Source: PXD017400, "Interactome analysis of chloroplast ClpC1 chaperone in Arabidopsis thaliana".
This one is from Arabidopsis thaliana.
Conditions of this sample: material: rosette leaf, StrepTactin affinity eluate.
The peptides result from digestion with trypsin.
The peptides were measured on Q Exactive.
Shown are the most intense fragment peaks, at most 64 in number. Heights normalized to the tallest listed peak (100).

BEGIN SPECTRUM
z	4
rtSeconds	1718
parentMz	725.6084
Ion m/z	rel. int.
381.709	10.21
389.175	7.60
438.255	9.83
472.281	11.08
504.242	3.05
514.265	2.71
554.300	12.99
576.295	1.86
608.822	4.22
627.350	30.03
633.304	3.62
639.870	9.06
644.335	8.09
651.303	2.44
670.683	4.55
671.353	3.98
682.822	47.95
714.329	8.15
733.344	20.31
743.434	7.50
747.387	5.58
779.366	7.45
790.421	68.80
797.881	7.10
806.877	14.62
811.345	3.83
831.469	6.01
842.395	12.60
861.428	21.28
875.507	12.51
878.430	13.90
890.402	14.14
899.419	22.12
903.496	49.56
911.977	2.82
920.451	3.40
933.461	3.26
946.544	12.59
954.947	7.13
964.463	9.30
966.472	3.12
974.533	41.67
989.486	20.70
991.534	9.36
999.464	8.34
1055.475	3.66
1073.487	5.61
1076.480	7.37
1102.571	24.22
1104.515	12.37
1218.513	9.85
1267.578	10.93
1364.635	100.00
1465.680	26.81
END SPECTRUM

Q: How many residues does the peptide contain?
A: 23 residues long.

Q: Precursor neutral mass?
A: With 1.00728 as the proton mass, (m/z − 1.00728) × 4 = 2898.404 Da.

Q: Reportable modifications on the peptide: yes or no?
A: Yes. What should be reported: carbamidomethylation on C19.

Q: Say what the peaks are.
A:
  1364.64 y10
  790.42 b6
  903.50 b7
  682.82 y10 2+
  974.53 b8
  627.35 b5
  1465.68 y11
  1102.57 b9
  899.42 y14 2+
  989.49 y7
  733.34 y11 2+
  806.88 y12 2+
  890.40 y14-H2O 2+
  554.30 y4
  842.40 y13 2+
  1104.52 y8
  1267.58 y9
  714.33 y5
  644.34 b11 2+
  954.95 y15-NH3 2+
  797.88 y12-H2O 2+
  608.82 b10 2+
  811.35 internal PYDKFC[+57.0215]
  504.24 internal PYDK
  514.27 internal LRED

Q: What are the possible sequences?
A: {"LLREDYLAQNAFTPYDKFC[+57.0215]PFYK": 0.99}

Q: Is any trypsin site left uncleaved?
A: 2 missed: after R3 and K17.

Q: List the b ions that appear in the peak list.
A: b5, b6, b7, b8, b9, b10 and b11.

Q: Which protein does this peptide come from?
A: V-type proton ATPase catalytic subunit A (VHA-A, O23654), residues 517 to 539; number of other genes with the same peptide: 1.

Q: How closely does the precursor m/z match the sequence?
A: A theoretical m/z of 725.6085 puts the error at -0.2 ppm.